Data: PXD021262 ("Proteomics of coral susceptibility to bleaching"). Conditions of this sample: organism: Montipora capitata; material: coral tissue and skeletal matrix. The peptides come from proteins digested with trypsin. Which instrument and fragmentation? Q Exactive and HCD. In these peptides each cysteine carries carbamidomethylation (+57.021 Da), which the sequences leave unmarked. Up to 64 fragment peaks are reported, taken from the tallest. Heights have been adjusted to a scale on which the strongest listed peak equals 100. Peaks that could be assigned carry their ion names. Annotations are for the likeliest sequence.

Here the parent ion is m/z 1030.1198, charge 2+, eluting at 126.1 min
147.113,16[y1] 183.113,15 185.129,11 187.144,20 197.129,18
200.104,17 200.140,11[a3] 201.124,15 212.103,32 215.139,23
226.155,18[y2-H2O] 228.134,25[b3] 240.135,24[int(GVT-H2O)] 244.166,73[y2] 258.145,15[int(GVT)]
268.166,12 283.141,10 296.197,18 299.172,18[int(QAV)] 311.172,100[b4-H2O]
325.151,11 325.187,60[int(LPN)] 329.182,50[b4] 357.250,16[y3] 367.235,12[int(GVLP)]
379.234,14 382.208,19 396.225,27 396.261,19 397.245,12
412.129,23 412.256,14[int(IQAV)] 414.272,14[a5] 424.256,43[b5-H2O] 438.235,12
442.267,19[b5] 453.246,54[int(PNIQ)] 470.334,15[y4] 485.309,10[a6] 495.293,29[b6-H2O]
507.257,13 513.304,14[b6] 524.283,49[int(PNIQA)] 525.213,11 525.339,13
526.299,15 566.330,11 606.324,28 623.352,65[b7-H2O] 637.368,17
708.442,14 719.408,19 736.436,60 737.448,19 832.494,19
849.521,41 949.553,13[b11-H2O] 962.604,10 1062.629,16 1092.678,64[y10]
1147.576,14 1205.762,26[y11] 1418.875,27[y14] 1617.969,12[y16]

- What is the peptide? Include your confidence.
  {"AGVTIAQGGVLPNIQAVLLPK": "near certain"}